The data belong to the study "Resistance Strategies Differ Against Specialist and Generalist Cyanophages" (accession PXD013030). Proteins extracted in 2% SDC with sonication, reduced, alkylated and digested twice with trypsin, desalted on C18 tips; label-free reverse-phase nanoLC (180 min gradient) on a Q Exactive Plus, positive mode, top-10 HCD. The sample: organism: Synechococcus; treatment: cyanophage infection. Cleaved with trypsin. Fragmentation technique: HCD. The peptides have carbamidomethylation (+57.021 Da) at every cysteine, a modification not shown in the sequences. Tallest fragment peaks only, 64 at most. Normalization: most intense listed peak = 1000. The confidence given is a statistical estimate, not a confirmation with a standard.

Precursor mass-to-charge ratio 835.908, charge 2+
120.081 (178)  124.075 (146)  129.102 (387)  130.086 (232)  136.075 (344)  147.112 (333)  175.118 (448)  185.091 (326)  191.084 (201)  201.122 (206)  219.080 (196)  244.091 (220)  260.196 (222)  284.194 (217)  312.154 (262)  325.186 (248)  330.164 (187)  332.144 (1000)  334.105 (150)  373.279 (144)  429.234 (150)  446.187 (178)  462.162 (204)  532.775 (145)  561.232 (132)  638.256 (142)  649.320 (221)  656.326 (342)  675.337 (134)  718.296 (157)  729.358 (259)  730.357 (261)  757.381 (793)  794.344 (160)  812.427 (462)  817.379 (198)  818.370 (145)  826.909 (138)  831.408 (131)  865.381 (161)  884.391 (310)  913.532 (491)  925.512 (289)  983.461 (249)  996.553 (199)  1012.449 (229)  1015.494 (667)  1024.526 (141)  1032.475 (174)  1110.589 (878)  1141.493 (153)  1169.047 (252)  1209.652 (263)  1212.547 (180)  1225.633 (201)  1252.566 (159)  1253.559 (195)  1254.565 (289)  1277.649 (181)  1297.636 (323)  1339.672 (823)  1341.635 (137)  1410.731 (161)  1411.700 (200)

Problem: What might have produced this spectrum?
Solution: SMDQVNALRPLNPSE
Assignment confidence: 99%
Close rivals: none

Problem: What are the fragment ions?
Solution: 191.08: a2 | 219.08: b2 | 325.19: internal PLN | 332.14: y3 | 334.11: b3 | 446.19: y4 | 462.16: b4 | 561.23: b5 | 656.33: y6 | 812.43: y7 | 826.91: prec-H2O++ | 925.51: y8 | 996.55: y9 | 1015.49: b9 | 1110.59: y10 | 1209.65: y11 | 1225.63: b11 | 1339.67: b12

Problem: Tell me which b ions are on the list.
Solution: b2, b3, b4, b5, b9, b11 and b12.

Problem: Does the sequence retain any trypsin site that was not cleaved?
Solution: None were missed.

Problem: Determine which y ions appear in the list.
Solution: y3, y4, y6, y7, y8, y9, y10 and y11.

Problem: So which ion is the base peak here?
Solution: Ion: y3. m/z: 332.144. Corresponds to the last 3 residues (PSE), charge 1+.